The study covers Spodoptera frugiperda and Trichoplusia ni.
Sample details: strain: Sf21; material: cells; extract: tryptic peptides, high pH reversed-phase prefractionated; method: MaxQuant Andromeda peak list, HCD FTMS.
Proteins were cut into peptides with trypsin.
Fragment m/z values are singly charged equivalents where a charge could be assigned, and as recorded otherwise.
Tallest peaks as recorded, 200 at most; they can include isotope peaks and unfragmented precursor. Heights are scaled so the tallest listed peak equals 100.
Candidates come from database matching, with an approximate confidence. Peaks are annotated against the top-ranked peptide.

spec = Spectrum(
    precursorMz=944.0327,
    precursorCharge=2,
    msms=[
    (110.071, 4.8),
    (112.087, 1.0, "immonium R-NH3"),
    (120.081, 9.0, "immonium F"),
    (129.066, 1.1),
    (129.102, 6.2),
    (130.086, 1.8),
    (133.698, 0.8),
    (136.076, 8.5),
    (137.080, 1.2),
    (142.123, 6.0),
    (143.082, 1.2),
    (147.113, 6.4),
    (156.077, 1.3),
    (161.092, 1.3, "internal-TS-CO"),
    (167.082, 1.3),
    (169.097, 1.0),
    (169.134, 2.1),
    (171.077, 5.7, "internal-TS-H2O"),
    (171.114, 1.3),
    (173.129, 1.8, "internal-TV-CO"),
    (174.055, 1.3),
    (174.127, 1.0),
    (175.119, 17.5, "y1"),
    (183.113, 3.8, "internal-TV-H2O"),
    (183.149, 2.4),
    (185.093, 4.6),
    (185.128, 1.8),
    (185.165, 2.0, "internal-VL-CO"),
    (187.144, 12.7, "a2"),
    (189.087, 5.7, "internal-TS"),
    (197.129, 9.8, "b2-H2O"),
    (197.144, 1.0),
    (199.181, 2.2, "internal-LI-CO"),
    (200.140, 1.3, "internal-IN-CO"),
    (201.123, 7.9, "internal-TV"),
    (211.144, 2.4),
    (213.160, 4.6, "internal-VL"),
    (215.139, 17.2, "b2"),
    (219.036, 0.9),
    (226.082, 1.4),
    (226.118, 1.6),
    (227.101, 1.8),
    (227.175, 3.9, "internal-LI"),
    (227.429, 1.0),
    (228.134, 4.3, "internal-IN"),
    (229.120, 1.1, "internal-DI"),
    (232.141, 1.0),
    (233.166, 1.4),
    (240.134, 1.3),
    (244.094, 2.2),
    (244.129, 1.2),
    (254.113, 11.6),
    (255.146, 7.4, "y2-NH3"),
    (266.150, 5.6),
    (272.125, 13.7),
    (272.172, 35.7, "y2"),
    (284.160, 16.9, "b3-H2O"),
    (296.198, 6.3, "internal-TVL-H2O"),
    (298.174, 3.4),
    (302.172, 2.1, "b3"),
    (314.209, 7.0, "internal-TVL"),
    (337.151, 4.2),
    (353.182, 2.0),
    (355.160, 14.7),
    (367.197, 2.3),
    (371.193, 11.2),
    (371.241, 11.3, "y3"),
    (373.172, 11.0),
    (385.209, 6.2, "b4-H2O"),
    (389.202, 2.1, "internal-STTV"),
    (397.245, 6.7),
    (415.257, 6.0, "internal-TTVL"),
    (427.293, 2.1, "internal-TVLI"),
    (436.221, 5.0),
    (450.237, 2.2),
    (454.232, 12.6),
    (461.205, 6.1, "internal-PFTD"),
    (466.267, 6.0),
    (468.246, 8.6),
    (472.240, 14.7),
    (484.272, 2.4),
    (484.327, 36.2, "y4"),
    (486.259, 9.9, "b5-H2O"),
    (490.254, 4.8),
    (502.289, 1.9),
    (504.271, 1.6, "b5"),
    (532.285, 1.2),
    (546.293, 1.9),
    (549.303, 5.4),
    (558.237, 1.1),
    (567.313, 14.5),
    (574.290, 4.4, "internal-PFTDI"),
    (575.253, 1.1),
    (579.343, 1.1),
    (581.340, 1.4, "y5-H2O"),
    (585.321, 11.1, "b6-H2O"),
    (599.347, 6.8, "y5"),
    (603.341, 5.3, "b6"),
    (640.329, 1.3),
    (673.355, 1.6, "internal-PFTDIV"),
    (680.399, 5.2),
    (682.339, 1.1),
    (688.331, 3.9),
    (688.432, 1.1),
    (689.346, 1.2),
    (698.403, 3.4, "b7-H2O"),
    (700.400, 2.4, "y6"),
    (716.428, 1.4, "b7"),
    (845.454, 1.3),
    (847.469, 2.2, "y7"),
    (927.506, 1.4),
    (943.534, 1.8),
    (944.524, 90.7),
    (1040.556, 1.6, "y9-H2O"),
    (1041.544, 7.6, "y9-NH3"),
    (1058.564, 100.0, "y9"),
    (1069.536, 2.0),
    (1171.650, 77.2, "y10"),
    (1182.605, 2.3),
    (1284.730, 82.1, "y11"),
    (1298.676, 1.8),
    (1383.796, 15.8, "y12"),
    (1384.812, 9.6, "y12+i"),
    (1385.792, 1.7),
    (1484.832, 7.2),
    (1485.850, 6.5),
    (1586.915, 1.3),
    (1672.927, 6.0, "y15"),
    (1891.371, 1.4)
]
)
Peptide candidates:
  ITSTTVLINPFTDIVPR (confident)
Chemical formula: C86H143N21O26
Precursor error: -0.2 ppm
Matched intensity: 62%
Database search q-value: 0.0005